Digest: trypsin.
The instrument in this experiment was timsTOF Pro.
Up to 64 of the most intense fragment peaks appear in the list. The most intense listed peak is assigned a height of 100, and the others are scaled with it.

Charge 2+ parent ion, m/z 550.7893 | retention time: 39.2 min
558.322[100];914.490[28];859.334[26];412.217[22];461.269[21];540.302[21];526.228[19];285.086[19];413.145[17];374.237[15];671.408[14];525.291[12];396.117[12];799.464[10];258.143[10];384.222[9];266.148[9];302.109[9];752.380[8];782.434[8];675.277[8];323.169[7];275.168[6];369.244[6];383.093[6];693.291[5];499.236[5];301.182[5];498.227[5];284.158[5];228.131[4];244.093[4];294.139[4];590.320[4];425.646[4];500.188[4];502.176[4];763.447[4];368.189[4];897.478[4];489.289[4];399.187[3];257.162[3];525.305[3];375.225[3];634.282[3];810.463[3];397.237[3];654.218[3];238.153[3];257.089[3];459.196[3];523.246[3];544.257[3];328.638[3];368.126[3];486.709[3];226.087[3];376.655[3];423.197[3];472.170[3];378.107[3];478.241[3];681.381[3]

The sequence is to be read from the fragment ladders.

The precursor sits at m/z 550.7893 with charge 2+, so the neutral mass is 1099.564 Da.

From a start of water plus a proton (19.018), the y ions read from the C-terminal end:
y2 275.168: +256.150 = a gap that could be K + Q
y3 374.237: +99.069 = V
y4 461.269: +87.032 = S
y5 558.322: +97.053 = P
y6 671.408: +113.086 = L/I
y7 799.464: +128.056 = Q
y8 914.490: +115.026 = D
From: last y ion; to: whole peptide (MH+); difference: 186.08 = W

These steps get as far as WDQLPSV<gap 256.150>, leaving the gaps open. Any L could be I.

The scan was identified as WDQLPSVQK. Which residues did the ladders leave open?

256.150 = QK (calculated 256.154)
Whole peptide: calculated 1099.566 Da, measured 1099.564.

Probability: 0.99
Matched peaks: y5 at 558.322 | y8 at 914.490 | PSVQ internal at 412.217 | y4 at 461.269 | b4-17 at 526.228 | b3-17 at 413.145 | y3 at 374.237 | y6 at 671.408 | y7 at 799.464 | y2-17 at 258.143 | PSV-18 internal at 266.148 | b2 at 302.109 | y7-17 at 782.434 | y2 at 275.168 | PSV internal at 284.158 | VQ internal at 228.131 | DQ internal at 244.093